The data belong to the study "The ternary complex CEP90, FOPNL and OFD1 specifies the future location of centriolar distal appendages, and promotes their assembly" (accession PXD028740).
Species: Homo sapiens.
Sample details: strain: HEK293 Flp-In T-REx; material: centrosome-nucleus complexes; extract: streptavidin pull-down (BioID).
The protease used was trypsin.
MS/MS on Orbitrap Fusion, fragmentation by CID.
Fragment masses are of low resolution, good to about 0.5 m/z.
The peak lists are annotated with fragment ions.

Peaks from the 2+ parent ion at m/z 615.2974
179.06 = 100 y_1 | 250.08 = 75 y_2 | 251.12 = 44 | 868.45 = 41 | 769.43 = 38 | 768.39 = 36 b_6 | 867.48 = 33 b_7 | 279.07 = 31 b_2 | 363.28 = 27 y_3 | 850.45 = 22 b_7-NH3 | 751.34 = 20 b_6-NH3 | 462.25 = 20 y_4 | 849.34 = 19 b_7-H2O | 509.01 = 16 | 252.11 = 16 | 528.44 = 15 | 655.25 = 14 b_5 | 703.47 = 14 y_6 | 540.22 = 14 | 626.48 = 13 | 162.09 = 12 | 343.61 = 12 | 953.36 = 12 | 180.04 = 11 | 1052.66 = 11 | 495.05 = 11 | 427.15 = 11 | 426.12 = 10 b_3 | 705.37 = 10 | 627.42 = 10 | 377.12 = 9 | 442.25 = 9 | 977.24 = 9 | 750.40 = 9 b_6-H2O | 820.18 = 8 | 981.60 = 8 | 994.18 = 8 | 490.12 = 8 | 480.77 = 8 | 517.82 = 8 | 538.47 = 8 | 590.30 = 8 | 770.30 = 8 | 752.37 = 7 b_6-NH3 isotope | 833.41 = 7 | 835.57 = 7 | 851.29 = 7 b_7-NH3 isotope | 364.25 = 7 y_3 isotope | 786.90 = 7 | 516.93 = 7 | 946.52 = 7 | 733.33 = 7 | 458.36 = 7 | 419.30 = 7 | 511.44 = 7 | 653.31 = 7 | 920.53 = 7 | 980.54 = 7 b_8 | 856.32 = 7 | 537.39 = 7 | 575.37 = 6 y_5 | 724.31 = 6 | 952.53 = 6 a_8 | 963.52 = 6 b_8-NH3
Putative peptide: DYFTQLVLAC[+57.0215]
Match confidence: very high, 99%
Modifications: carbamidomethylation on C10 | Elemental formula: C56H84N12O17S | Error: +0.4 ppm | Matched intensity: 49% | Bonds covered: 8 of 9 | From protein: THO complex subunit 2 (THOC2, Q8NI27) | Location: 105-114 | Taxon: Homo sapiens